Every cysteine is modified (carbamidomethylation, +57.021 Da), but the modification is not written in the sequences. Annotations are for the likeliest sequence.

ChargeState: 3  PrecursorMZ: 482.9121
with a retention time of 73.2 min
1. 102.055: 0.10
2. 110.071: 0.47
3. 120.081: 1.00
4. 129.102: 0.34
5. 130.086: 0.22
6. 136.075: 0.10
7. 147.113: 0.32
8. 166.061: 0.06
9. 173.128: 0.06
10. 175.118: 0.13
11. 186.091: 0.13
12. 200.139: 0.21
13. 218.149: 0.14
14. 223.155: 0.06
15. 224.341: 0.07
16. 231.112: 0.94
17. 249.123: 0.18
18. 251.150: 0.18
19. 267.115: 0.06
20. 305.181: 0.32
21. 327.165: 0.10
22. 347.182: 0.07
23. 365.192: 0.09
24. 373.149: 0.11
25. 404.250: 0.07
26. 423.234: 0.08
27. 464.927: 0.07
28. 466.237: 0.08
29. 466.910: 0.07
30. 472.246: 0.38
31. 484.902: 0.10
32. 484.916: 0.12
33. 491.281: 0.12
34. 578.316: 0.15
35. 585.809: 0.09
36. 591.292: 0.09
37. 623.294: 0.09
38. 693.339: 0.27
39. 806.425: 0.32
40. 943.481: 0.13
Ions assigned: y1 +K 147.113, y2 +A 218.149, y3 +S 305.181, y4 +V 404.250, y5 +S 491.281, y6 +S 578.316, y7 +D 693.339, y8 +L 806.425, y9 +H 943.481, y9^2+ 472.246, y11^2+ +NI 585.809, y1-H2O 129.102, y1-NH3 130.086, y2-H2O 200.139, b3-H2O 373.149, b5-H2O 623.294, a1 102.055, a2 249.123, int(IH-CO) 223.155, int(IH) 251.150, int(NIH) 365.192, H immonium 110.071, F immonium 120.081
Best match: EFNIHLDSSVSAK
Reliability: firm
Modified residues: none
Formula: C63H99N17O22
Bond coverage: 10 of 12
Precursor neutral mass: 1445.714 Da
Stretches of unproven order: E1-F2, N3-I4

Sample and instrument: Experimental condition: organism: Arabidopsis thaliana; strain: Col-0; material: purified chloroplasts from rosette leaves; time: about 9 weeks after sowing; medium: potting mix, short day (10 h light); extract: PreOmics iST lysis, S-trap tryptic digest. Cleavage enzyme: trypsin. Setup: Q Exactive HF, HCD.